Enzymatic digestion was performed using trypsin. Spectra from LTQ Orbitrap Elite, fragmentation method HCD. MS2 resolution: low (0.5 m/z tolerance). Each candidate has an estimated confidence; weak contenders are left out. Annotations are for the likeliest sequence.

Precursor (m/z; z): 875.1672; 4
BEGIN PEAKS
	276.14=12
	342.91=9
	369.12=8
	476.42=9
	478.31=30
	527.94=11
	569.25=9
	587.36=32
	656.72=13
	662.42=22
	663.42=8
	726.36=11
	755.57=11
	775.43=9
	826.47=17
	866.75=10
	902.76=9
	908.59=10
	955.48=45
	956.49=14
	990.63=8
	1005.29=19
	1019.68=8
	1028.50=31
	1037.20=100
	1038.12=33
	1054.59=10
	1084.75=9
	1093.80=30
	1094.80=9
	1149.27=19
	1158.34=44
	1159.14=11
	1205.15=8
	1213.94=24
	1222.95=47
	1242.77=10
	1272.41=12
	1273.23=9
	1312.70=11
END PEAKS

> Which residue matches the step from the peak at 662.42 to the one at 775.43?
Peak-to-peak difference 113.01; matches leucine or isoleucine (L/I), residue mass 113.08.

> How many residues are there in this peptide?
Peptide length = 31 residues.

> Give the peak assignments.
ion	m/z
y18^2+	1037.20
y21^2+	1222.95
b9	955.48
y20^2+	1158.34
b5	587.36
y19^2+	1093.80
b9^2+	478.31
y6	662.42
y20-H2O^2+	1149.27
b8	826.47
b9 iso1	956.49
b12^2+	656.72
y22^2+	1272.41
y2	276.14
b10^2+	527.94
b12	1312.70
b7	755.57
b24^3+	908.59
b10	1054.59
y4	476.42
y7	775.43
b6^2+	342.91
y19-H2O^2+	1084.75
b5-H2O	569.25
y9	990.63
y6 iso1	663.42

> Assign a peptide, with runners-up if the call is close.
  KEESIPAAEVEELPNEHVEEM[Oxidation]TNTIGESIKE	99%

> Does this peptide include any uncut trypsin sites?
2 missed: after K1 and K30.

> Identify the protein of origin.
4-hydroxy-3-methylbut-2-enyl diphosphate reductase (ispH, B8I2T6, Ruminiclostridium cellulolyticum), residues 642 to 672.

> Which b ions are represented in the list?
b5, b6, b7, b8, b9, b10, b12 and b24.

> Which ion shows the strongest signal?
m/z 1037.20 corresponds to y18^2+, i.e. the last 18 residues (PNEHVEEMTNTIGESIKE), charge 2+.